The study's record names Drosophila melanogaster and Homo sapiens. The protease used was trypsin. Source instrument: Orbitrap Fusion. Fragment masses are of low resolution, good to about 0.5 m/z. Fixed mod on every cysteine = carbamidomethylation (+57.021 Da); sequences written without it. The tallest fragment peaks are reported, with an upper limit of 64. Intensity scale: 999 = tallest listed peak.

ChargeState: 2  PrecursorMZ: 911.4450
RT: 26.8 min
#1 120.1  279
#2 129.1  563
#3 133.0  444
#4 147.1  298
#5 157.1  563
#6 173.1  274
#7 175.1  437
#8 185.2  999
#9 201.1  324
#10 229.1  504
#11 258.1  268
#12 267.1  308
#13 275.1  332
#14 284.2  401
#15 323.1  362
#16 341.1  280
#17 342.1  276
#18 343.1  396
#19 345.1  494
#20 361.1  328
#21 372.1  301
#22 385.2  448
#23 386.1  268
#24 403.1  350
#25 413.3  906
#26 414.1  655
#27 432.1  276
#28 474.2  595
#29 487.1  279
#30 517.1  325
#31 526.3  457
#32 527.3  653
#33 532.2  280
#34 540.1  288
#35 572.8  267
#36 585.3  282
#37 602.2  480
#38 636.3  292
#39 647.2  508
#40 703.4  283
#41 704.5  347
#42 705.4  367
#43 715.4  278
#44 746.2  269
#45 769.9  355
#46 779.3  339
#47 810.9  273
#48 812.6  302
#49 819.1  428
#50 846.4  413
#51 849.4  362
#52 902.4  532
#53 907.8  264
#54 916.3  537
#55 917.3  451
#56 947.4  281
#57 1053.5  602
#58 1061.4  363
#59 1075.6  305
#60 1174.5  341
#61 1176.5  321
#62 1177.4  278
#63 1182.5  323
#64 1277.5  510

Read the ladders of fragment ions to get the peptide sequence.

Precursor m/z = 911.4450, charge = 2+, neutral mass = 1820.875 Da.

Starting from water plus a proton (19.018), the y series reads from the C-terminus:
y1 175.1: +156.1 = R
y3 403.1: +228.0 = maybe D + L/I, or E + V, or M + P, or N + N; order not shown
y4 474.2: +71.1 = A
y5 602.2: +128.0 = K/Q
y6 715.4: +113.2 = L/I
y7 846.4: +131.0 = M
y8 947.4: +101.0 = T
y9 1061.4: +114.0 = N
y10 1176.5: +115.1 = D
y11 1277.5: +101.0 = T
Delta mass, final y ion to intact peptide (MH+): 544.4 = an unassigned stretch

b-ion ladder, read starting at the N-terminus, from a single proton (1.007):
b2 185.2: +184.2 = maybe A + L/I, or P + S; order not shown
b3 345.1: +159.9 = C(+57.02)
b4 432.1: +87.0 = S

b 432.1 plus y 1277.5 differs from the neutral mass plus two protons by 113.3 = L/I

What the steps support is {184.2}CSLTDNTML(K/Q)A{228.0}R; they leave the rest open. Leu and Ile weigh the same, so both are written L.

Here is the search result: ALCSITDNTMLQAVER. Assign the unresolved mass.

Gap 184.2 -> AL (184.121)
Gap 228.0 -> VE (228.111)
Its calculated mass is 1820.876 Da, and the precursor gives 1820.875.

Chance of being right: 99%
Peak assignments: a(2) 157.1 | y(1) 175.1 | b(2) 185.2 | b(3) 345.1 | y(3) 403.1 | b(4) 432.1 | y(4) 474.2 | b(5)-H2O 527.3 | y(5)-NH3 585.3 | y(5) 602.2 | y(6) 715.4 | y(7) 846.4 | parent-H2O 2+ 902.4 | y(8) 947.4 | y(9) 1061.4 | y(10) 1176.5 | y(10) isotope 1177.4 | y(11) 1277.5